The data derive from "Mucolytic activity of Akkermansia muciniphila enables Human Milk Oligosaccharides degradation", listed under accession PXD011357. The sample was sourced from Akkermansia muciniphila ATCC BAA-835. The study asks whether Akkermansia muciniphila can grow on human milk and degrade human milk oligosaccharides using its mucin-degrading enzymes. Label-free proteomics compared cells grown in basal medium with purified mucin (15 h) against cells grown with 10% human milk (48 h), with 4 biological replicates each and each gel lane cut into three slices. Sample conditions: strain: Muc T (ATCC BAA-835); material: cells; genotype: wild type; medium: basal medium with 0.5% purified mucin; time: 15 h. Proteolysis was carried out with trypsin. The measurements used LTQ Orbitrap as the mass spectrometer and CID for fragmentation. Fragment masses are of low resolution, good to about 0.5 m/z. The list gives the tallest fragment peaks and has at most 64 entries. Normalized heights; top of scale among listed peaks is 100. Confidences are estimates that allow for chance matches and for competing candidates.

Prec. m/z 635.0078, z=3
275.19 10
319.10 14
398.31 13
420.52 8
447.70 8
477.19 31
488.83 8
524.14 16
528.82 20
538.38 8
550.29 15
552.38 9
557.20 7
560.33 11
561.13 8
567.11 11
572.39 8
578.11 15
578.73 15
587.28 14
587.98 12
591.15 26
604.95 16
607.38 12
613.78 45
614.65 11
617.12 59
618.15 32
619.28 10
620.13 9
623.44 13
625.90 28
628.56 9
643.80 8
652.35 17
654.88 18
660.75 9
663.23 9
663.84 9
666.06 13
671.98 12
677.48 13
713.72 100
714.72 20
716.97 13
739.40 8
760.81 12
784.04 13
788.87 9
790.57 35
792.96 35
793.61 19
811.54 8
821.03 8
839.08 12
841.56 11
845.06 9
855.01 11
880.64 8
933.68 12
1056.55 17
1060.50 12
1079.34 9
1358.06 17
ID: KNGLEFAPQAVAVTGTGSR
Match confidence: 99%
Modifications: none
Molecular formula: C82H135N25O27
Calculated mass: 1901.9959 Da
Precursor error: +3.0 ppm
Matched intensity: 35%
Cleavages seen: 7 of 18
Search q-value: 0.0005
Protein match: Glucose-6-phosphate isomerase (pgi, B2UNS2)
Location: 190-208
Precursor neutral mass: 1902.002 Da
Peak assignments:
- y3, 319.10
- y5, 477.19
- y7, 677.48
- y12^2, 572.39
- b10, 1056.55
- b10^2, 528.82
- b11^2, 578.73
- b12^2, 613.78
- b13^2, 663.23
- b14^2, 713.72
- b16^2, 792.96
- y6-H2O, 560.33
- b12-H2O^2, 604.95
- b16-H2O^2, 784.04
- y11^2 or b5-H2O, 524.14